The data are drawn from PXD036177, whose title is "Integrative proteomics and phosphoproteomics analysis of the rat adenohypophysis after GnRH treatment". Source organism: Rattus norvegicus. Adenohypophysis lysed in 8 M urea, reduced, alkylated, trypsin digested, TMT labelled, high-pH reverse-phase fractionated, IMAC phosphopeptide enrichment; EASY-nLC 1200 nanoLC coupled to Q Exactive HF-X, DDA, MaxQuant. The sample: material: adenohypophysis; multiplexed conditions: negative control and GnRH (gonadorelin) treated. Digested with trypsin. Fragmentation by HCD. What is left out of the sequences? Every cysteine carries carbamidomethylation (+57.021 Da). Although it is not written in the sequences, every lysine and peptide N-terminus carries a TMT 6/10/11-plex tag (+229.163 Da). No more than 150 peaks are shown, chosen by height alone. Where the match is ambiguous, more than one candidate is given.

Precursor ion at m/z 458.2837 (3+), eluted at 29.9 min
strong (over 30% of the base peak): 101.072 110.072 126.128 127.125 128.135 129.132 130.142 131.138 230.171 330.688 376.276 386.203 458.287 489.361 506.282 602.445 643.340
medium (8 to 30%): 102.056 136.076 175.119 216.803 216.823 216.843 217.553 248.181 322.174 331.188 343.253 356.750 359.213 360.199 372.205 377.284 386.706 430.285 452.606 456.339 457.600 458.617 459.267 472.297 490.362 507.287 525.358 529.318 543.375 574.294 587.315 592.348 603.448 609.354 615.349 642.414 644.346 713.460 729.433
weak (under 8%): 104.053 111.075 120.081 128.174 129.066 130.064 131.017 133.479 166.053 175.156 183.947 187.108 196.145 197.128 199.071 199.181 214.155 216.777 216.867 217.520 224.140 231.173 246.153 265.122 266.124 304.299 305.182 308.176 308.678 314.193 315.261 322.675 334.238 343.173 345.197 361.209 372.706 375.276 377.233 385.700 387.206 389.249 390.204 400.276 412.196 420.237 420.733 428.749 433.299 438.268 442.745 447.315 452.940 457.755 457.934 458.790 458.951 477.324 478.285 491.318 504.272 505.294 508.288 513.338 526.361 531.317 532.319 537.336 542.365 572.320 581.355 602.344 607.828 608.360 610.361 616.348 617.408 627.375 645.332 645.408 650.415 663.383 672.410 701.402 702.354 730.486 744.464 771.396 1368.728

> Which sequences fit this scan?
1. FEHQLIK (secure)

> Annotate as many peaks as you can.
* 101.072 = immonium Q
* 102.056 = immonium E
* 110.072 = immonium H
* 111.075 = immonium H M+1
* 120.081 = immonium F
* 126.128 = reporter
* 127.125 = reporter
* 128.135 = reporter
* 129.132 = reporter
* 130.142 = reporter
* 131.138 = reporter
* 230.171 = whole tag
* 231.173 = whole tag M+1
* 266.124 = int(HQ)
* 322.174 = b3++
* 322.675 = b3++ M+1
* 376.276 = y1
* 386.203 = b4++
* 386.706 = b4++ M+1
* 387.206 = b4++ M+2
* 442.745 = b5++
* 452.606 = parent-NH3+++
* 452.940 = parent-NH3+++ M+1
* 458.287 = parent+++
* 458.617 = parent+++ M+1
* 458.951 = parent+++ M+2
* 478.285 = a2
* 489.361 = y2
* 490.362 = y2 M+1
* 506.282 = b2
* 507.287 = b2 M+1
* 508.288 = b2 M+2
* 602.445 = y3
* 603.448 = y3 M+1
* 615.349 = a3
* 616.348 = a3 M+1
* 643.340 = b3
* 644.346 = b3 M+1
* 771.396 = b4

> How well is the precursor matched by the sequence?
Since the calculated m/z is 458.2833, the error works out to +0.9 ppm.